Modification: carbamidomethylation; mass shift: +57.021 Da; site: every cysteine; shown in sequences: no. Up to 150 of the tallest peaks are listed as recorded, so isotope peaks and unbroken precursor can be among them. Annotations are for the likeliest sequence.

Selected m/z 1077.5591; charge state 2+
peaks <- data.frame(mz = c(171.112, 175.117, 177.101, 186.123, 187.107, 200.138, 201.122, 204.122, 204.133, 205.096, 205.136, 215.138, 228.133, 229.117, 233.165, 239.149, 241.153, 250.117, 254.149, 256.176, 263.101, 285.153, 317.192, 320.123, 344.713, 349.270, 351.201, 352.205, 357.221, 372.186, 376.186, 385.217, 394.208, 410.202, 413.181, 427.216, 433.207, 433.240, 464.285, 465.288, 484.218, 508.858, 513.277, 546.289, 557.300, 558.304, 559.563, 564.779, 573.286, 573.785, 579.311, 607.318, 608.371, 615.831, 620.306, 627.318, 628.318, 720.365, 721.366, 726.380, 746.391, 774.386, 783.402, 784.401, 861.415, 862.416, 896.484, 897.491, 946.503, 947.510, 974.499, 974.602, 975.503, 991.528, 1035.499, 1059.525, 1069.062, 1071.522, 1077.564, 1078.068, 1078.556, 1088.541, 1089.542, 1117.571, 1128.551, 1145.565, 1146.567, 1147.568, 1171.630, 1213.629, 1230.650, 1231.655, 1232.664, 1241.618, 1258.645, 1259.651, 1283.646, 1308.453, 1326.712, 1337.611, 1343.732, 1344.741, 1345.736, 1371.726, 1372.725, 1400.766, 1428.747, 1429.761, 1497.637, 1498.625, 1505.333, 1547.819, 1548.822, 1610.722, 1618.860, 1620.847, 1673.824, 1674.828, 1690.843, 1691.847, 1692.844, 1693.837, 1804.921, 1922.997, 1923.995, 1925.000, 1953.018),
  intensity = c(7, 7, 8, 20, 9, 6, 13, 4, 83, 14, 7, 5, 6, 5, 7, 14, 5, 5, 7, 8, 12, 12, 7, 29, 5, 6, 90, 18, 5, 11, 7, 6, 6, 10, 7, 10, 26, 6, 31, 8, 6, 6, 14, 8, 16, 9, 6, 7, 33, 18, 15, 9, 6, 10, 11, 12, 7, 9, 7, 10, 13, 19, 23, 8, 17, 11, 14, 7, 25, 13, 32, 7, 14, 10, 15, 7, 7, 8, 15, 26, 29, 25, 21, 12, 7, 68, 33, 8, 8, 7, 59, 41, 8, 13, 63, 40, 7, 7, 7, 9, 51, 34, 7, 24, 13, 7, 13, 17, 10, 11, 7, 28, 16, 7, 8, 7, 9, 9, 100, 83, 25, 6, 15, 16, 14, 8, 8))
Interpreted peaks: 204.133 y2 | 351.201 y3 | 464.285 y4 | 579.311 y5 | 726.380 y6 | 783.402 y7 | 896.484 y8 | 256.176 b2 | 385.217 b3 | 513.277 b4 | 627.318 b5 | 774.386 b6 | 861.415 b7 | 974.499 b8 | 1088.541 b9 | 1145.565 b10 | 573.286 b10^2 | 1258.645 b11 | 1371.726 b12 | 1428.747 b13 | 1690.843 b15 | 186.123 y2-H2O | 187.107 y2-NH3 | 239.149 b2-NH3 | 1071.522 b9-NH3 | 1241.618 b11-NH3 | 1673.824 b15-NH3 | 357.221 a3 | 746.391 a6 | 946.503 a8 | 1117.571 a10 | 1230.650 a11 | 1343.732 a12 | 1400.766 a13 | 1069.062 prec-NH3^2 | 1077.564 prec^2 | 171.112 int GL | 177.101 int GF-CO | 200.138 int LN-CO | 201.122 int SL | 205.096 int GF | 228.133 int LN | 229.117 int DL | 263.101 int FD | 285.153 int LNG | 320.123 int GFD | 372.186 int SLNG | 376.186 int FDL | 433.207 int LGFD | 205.136 y2+i | 352.205 y3+i | 465.288 y4+i | 573.785 b10^2+i | 628.318 b5+i | 784.401 y7+i | 862.416 b7+i | 897.491 y8+i | 947.510 a8+i | 975.503 b8+i | 1078.068 prec^2+i | 1089.542 b9+i | 1146.567 b10+i | 1147.568 b10+2i | 1231.655 a11+i | 1232.664 a11+2i | 1259.651 b11+i | 1344.741 a12+i | 1345.736 a12+2i | 1372.725 b12+i | 1429.761 b13+i | 1674.828 b15-NH3+i | 1691.847 b15+i | 1692.844 b15+2i | 1693.837 b15+3i
Peptide candidates:
1) VREQNFSLNGLLGFDLFGK (prob. 99%)
Modified residues: none; Molecular formula: C99H152N26O28; Intensity explained: 77%; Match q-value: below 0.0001; Species: Flavobacterium johnsoniae; Precursor neutral mass: 2153.104 Da; Order taken from the database: V1-R2, G18-K19

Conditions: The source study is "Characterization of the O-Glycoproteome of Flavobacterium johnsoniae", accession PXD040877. The sample under study is from Flavobacterium johnsoniae UW101. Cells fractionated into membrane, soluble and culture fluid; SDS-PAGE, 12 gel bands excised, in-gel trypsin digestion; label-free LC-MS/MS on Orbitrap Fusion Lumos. Sample conditions: strain: UW101; material: soluble fraction; extract: SDS-PAGE gel bands, trypsin digest. The protease here was trypsin. Data acquired on Orbitrap Fusion Lumos.